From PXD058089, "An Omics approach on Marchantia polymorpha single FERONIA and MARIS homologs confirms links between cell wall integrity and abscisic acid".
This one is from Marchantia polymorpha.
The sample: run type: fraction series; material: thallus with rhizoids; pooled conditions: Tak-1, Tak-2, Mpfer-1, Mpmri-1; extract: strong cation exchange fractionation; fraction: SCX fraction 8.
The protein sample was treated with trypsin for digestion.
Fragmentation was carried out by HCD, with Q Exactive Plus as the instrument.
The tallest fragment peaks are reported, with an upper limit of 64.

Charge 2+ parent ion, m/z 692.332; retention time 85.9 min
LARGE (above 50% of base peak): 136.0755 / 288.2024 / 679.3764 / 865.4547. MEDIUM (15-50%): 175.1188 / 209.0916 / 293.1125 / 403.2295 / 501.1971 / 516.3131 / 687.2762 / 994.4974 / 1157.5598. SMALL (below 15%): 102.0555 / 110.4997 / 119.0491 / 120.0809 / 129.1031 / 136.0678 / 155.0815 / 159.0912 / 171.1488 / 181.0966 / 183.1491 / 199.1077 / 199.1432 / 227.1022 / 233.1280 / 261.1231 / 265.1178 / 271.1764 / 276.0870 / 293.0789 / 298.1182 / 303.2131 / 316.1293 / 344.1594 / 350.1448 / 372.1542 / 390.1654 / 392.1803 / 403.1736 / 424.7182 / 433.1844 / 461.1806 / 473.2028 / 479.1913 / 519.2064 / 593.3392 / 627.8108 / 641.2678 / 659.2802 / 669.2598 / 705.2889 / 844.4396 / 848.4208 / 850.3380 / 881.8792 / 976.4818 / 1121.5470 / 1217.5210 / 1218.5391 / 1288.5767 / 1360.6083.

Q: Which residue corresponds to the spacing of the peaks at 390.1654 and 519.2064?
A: Observed difference: 129.0410. Matching residue: glutamate (E). Residue mass: 129.0426.

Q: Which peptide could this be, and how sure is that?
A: EPYEWYLDLR - 99%

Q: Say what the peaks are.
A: 175.1188 y1 +R | 288.2024 y2 +L | 403.2295 y3 +D | 516.3131 y4 +L | 679.3764 y5 +Y | 865.4547 y6 +W | 994.4974 y7 +E | 1157.5598 y8 +Y | 627.8108 y9²⁺ +P | 227.1022 b2 +EP | 390.1654 b3 +Y | 519.2064 b4 +E | 705.2889 b5 +W | 271.1764 y2-NH3 | 848.4208 y6-NH3 | 424.7182 y6-NH3²⁺ | 976.4818 y7-H2O | 209.0916 b2-H2O | 372.1542 b3-H2O | 501.1971 b4-H2O | 687.2762 b5-H2O | 850.3380 b6-H2O | 102.0555 a1 | 199.1077 a2 | 233.1280 PY-CO internal | 261.1231 PY internal | 265.1178 YE-CO internal | 293.1125 YE internal | 298.1182 EW-H2O internal | 316.1293 EW internal | 392.1803 YLD internal | 461.1806 YEW-H2O internal | 479.1913 YEW internal | 136.0755 immonium Y | 159.0912 immonium W

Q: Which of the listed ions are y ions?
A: y1, y2, y3, y4, y5, y6, y7, y8 and y9.

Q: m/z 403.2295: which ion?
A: m/z: 403.2295 | Ion: y3 | Description: the last 3 residues (DLR), charge 1+

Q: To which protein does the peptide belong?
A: asparagine--tRNA ligase (AXG93_285s1040, A0A176VRX9), residues 510 to 519 (other genes whose proteins hold it: 1).

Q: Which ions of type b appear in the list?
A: b2, b3, b4 and b5.